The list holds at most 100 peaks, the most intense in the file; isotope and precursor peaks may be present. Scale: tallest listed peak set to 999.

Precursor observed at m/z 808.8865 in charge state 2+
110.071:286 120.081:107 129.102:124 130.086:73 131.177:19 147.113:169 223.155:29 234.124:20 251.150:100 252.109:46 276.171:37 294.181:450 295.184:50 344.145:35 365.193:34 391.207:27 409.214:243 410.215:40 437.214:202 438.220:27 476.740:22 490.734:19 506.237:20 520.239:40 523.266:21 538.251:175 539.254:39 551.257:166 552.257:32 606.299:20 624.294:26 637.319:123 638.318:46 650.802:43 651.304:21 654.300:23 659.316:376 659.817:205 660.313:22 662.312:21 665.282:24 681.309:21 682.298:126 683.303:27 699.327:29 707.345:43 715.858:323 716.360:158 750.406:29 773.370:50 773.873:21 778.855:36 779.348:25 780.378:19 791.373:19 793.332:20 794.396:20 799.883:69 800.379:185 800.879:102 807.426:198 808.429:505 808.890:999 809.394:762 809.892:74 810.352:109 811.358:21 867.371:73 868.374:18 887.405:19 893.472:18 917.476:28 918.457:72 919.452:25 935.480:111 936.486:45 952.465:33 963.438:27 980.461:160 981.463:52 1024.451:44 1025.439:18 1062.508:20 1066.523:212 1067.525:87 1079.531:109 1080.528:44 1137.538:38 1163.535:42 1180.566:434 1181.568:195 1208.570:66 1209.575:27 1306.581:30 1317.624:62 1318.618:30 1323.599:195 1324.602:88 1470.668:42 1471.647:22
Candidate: ADLHNMQGLVEDFK
Confidence in the match: 0.99
Chemical formula: C70H109N19O23S; Theoretical neutral mass: 1615.7664 Da; Precursor mass error: -4.9 ppm; Explained intensity: 84%; Measured neutral mass: 1615.758 Da; Residues whose order the peaks leave open: Q7-G8
Peak assignments: 110.07 imm(H); 120.08 imm(F); 129.10 y1-H2O; 130.09 y1-NH3; 147.11 y1; 223.16 int(LH-CO); 251.15 int(LH); 252.11 int(HN); 276.17 y2-H2O; 294.18 y2; 295.18 y2 isotope; 344.15 int(VED); 365.19 int(LHN); 437.21 b4; 438.22 b4 isotope; 490.73 b9^2; 520.24 y4-H2O; 523.27 a5; 538.25 y4; 539.25 y4 isotope; 551.26 b5; 552.26 b5 isotope; 637.32 y5; 638.32 y5 isotope; 650.80 y11-NH3^2; 651.30 y11-NH3^2 isotope; 654.30 a6; 659.32 y11^2; 659.82 y11^2 isotope; 660.31 y11^2 2nd isotope; 682.30 b6; 683.30 b6 isotope; 707.35 y12-NH3^2; 715.86 y12^2; 716.36 y12^2 isotope; 750.41 y6; 773.37 y13^2; 773.87 y13^2 isotope; 793.33 b7-NH3; 799.88 p-H2O^2; 800.38 p-NH3^2; 800.88 p-NH3^2 isotope; 808.89 p^2; 809.39 p^2 isotope; 809.89 p^2 2nd isotope; 867.37 b8; 868.37 b8 isotope; 917.48 y8-H2O; 918.46 y8-NH3; 919.45 y8-NH3 isotope; 935.48 y8; 936.49 y8 isotope; 952.47 a9; 963.44 b9-NH3; 980.46 b9; 981.46 b9 isotope; 1062.51 b10-NH3; 1066.52 y9; 1067.53 y9 isotope; 1079.53 b10; 1080.53 b10 isotope; 1163.54 y10-NH3; 1180.57 y10; 1181.57 y10 isotope; 1208.57 b11; 1209.58 b11 isotope; 1306.58 b12-NH3; 1317.62 y11; 1318.62 y11 isotope; 1323.60 b12; 1324.60 b12 isotope; 1470.67 b13

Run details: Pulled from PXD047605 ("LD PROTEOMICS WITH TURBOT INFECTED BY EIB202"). Sample organism: Scophthalmus maximus. Sample conditions: material: liver lipid droplets; time: 48 hours post-injection; treatment: PBS injection (control). The protease used was trypsin. Instrument: Q Exactive HF, HCD.